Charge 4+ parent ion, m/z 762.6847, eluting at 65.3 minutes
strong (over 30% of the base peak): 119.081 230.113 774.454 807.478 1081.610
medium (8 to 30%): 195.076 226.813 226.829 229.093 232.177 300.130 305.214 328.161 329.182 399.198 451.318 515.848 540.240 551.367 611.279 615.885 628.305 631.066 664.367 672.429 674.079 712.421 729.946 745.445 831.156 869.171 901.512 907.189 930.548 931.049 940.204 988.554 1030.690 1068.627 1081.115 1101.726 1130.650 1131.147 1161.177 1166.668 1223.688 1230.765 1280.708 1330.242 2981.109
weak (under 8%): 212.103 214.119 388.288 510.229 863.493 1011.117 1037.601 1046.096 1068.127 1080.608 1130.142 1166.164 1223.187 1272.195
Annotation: 451.318 (y1 +K[TMTpro]), 1030.690 (y3 +FK[TMTpro]), 515.848 (y3^2), 1101.726 (y4 +A), 551.367 (y4^2), 1230.765 (y5 +E), 615.885 (y5^2), 672.429 (y6^2 +I), 729.946 (y7^2 +D), 631.066 (y8^3 +K[TMTpro]), 674.079 (y9^3 +E), 1068.127 (y10^2 +D), 712.421 (y10^3), 745.445 (y11^3 +V), 1161.177 (y12^2 +S), 774.454 (y12^3), 807.478 (y13^3 +V), 831.156 (y14^3 +A), 869.171 (y15^3 +N), 907.189 (y16^3 +N), 940.204 (y17^3 +V), 230.113 (b2 +TQ), 329.182 (b3 +V), 628.305 (b6 +NNA), 212.103 (b2-H2O), 540.240 (b5-NH3), 611.279 (b6-NH3), 214.119 (internal-VN), 229.093 (internal-NN), 300.130 (internal-NNA), 328.161 (internal-VNN), 399.198 (internal-VNNA), 305.214 (intact tag), 1068.627 (y10^2+i)
Likeliest peptide: TQVNNAVSVDEK[TMTpro]DIEAFK[TMTpro]K[TMTpro] [99%]
Modifications: a TMTpro tag on K12, a TMTpro tag on K18 and a TMTpro tag on K19; Calculated mass: 3046.7121 Da; Precursor error: -0.8 ppm; Backbone bonds with an ion: 16 of 18; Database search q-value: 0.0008; Measured neutral mass: 3046.710 Da; Order not fixed by the main ion series: T1-Q2, F17-K18

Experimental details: Protease for the digest: trypsin. Instrument: Orbitrap Fusion Lumos.